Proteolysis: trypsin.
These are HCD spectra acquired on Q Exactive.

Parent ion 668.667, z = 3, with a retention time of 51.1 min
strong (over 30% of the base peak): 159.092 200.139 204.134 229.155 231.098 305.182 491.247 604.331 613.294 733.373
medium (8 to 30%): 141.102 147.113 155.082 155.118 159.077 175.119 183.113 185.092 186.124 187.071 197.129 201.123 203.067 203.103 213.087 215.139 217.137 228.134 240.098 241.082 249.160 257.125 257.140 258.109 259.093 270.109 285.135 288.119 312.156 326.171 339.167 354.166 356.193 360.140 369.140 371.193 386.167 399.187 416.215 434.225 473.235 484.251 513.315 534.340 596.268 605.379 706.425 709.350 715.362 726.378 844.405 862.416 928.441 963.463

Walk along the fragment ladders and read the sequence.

For the precursor at m/z 668.667 in charge state 3+, the neutral mass is 2002.979 Da.

Reading from the C-terminal end, the y series starts at water plus a proton (19.018):
y1 147.113: +128.095 = K
y2 204.134: +57.021 = G
y3 305.182: +101.048 = T
y4 434.225: +129.043 = E
y5 491.247: +57.022 = G
y6 604.331: +113.084 = L/I
y7 733.373: +129.042 = tentatively E
y8 862.416: +129.043 = E
y9 963.463: +101.047 = T
From the last y ion up to MH+: 1040.52 = a gap that this step does not resolve

The b series goes from the N-terminus, and its starting value is a proton (1.007):
b2 228.134: +227.127 = a gap (could be A + R, or L/I + N, or Q + V, in either order)
b3 356.193: +128.059 = Q
b4 484.251: +128.058 = Q
b5 613.294: +129.043 = E
b6 726.378: +113.084 = L/I
b8 928.441: +202.063 = a gap (could be A + M, or D + S, in either order)

From b 928.441, y 963.463 and the neutral mass: 113.09 = L/I

Sequence with mass gaps: <227.127>QQEL<202.063>LTE<129.042>LGETGK. I and L are not distinguished.

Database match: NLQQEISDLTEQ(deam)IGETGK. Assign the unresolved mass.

The gap of 227.127 is NL, calculated 227.127.
The gap of 202.063 is SD, calculated 202.059.
The gap of 129.042 is Q(deam), calculated 129.043.
Its calculated mass is 2002.969 Da, and the precursor gives 2002.979.

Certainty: 99%
Ion assignments:
y1+	147.113
int(TG)	159.077
int(IS-H2O)	183.113
y2-H2O+	186.124
int(GE)	187.071
int(LT-H2O)	197.129
a2+	200.139
int(IS)	201.123
int(SD)	203.067
int(TE-CO)	203.103
y2+	204.134
int(TE-H2O)	213.087
int(LT)	215.139
b2+	228.134
int(TE)	231.098
int(QE-H2O)	240.098
int(EQ(deam)-H2O)	241.082
int(QQ)	257.125
int(QE)	258.109
int(EQ(deam))	259.093
int(GET-H2O)	270.109
int(GET)	288.119
y3+	305.182
b3-NH3+	339.167
b3+	356.193
int(TEQ(deam))	360.140
int(QEI)	371.193
int(QQE)	386.167
y4-H2O+	416.215
y4+	434.225
y5-H2O+	473.235
b4+	484.251
y5+	491.247
b5-NH3+	596.268
y6+	604.331
b5+	613.294
b6-NH3+	709.350
y7-H2O+	715.362
b6+	726.378
y7+	733.373
y8-H2O+	844.405
y8+	862.416
b8+	928.441
y9+	963.463